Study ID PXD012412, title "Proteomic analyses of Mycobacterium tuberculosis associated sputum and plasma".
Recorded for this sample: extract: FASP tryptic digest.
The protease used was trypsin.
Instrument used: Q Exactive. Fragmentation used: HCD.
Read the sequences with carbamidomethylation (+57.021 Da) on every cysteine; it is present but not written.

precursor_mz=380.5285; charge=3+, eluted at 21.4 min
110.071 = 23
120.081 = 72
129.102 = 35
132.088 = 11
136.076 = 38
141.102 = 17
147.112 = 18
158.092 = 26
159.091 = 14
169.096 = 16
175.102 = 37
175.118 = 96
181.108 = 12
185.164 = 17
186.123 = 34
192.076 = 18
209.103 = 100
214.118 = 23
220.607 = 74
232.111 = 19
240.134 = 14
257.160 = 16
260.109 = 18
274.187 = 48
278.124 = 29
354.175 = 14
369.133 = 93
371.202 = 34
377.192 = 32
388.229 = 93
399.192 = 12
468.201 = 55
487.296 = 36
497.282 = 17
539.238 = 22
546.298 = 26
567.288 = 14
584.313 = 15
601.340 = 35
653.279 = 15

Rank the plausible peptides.
AHCVANVNVR - 99%

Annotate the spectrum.
110.071 immonium H, 158.092 y1-NH3, 175.118 y1, 181.108 a2, 186.123 int(NV-CO), 209.103 b2, 214.118 int(NV), 257.160 y2-NH3, 274.187 y2, 369.133 b3, 371.202 y3-NH3, 388.229 y3, 468.201 b4, 487.296 y4, 539.238 b5, 584.313 y5-NH3, 601.340 y5, 653.279 b6